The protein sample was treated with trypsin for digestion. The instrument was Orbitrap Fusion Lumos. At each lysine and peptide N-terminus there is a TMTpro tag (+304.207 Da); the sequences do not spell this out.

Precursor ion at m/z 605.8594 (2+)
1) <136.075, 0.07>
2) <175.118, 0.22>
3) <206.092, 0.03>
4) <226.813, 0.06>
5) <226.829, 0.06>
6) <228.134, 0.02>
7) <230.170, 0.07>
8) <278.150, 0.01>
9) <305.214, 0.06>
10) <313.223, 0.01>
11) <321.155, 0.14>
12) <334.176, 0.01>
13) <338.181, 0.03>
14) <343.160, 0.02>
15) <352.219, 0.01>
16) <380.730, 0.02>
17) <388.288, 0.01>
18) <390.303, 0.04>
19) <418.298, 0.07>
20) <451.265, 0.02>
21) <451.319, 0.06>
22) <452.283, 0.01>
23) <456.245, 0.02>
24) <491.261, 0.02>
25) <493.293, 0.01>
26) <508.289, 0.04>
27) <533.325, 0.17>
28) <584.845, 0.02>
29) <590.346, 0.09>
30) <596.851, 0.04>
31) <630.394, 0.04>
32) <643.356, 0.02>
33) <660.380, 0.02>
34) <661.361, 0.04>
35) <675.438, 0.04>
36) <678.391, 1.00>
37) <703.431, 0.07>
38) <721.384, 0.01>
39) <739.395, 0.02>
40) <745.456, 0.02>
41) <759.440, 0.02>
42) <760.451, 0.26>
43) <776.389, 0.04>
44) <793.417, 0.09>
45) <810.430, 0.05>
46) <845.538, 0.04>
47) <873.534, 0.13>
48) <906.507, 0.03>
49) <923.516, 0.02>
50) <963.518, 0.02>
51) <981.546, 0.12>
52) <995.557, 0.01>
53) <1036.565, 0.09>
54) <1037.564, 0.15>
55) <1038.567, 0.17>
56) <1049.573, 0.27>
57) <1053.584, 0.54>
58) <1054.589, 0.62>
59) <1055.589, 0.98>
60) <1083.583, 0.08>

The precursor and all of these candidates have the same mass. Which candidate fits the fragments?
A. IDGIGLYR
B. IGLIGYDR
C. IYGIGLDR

Pick A, IDGIGLYR.

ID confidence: 99%
Fragment matches:
678.391	y6
760.451	b5
175.118	y1
533.325	b2
321.155	y2-NH3
873.534	b6
793.417	y7
590.346	b3
136.075	imm(Y)
418.298	b1
703.431	b4
305.214	whole tag
845.538	a6
776.389	y7-NH3
390.303	a1
661.361	y6-NH3
508.289	y4
675.438	a4
596.851	precursor-H2O^2+
338.181	y2
491.261	y4-NH3
343.160	internal-DGIG
451.265	y3
228.134	internal-GIG
334.176	internal-GLY
Likely co-fragmented peptide: FEGTALLR (2+), giving y6 630.394, b4 739.395, b5 810.430, b6 923.516